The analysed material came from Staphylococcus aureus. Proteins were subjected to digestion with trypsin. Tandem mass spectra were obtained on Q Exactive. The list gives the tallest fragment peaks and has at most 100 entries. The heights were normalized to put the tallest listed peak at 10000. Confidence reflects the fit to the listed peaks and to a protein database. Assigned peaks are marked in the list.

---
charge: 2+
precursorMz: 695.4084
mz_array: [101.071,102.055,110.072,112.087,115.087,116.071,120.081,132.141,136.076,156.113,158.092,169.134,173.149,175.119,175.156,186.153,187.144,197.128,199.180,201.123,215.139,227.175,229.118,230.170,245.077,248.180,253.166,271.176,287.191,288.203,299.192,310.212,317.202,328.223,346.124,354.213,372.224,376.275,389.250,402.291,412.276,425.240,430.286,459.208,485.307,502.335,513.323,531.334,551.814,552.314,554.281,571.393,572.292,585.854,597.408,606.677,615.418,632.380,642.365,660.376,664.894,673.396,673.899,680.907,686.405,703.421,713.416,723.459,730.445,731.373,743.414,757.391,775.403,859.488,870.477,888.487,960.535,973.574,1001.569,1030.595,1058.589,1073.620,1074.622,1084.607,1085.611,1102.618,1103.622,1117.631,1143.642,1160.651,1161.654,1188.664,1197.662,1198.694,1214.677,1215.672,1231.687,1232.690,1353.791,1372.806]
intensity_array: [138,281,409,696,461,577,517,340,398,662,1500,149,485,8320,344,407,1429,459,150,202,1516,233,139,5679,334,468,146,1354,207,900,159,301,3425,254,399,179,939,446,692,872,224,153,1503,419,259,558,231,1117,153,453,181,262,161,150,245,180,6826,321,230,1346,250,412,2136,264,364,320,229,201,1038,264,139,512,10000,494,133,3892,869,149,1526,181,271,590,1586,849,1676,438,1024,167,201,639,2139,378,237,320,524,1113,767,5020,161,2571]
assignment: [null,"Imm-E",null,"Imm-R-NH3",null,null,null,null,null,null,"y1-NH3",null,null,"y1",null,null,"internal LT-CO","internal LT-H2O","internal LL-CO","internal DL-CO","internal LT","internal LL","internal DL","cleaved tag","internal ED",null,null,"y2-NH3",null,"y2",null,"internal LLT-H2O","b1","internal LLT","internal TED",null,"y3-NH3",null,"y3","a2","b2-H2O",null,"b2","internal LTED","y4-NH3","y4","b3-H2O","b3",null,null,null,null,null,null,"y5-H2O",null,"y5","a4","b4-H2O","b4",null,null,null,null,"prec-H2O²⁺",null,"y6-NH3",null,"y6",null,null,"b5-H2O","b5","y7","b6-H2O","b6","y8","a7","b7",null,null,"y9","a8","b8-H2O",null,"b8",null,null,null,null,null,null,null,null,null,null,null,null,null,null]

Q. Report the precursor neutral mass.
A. By the relation M = (m/z − 1.00728) × 2, M is 1388.802 Da.

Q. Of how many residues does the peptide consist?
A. 10 residues.

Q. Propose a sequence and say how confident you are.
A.
#1 (+229.16)-SLTEDLLTLR	very strong, 99%

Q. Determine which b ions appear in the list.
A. b1, b2, b3, b4, b5, b6, b7 and b8.

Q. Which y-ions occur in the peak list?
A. y1, y2, y3, y4, y5, y6, y7, y8 and y9.